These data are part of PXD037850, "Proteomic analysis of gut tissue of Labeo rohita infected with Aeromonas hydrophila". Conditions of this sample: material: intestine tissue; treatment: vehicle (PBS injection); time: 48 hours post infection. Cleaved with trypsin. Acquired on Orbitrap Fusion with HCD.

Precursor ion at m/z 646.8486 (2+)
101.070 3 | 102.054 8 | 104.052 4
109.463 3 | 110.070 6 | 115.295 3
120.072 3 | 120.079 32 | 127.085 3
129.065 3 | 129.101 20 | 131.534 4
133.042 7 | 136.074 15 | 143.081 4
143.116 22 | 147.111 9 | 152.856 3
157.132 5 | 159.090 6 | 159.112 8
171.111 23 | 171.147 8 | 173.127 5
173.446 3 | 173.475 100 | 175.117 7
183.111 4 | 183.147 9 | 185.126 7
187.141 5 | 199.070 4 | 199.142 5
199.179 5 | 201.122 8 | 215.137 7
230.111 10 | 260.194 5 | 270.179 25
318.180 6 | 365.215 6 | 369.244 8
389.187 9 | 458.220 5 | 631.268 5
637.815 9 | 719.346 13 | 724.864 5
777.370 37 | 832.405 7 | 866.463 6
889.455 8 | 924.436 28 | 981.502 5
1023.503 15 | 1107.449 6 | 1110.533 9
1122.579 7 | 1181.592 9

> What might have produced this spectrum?
AVVVFPADEAFK (prob. 99%)

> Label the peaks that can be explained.
147.111 [y1], 365.215 [y3], 777.370 [y7], 389.187 [y7++], 924.436 [y8], 1023.503 [y9], 1122.579 [y10], 171.111 [b2], 270.179 [b3], 369.244 [b4], 129.101 [y1-H2O], 981.502 [b10-H2O], 143.116 [a2], 631.268 [internal PADEAF], 102.054 [imm. E], 120.079 [imm. F]

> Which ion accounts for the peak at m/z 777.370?
m/z 777.370, ion y7, the last 7 residues (PADEAFK), charge 1+.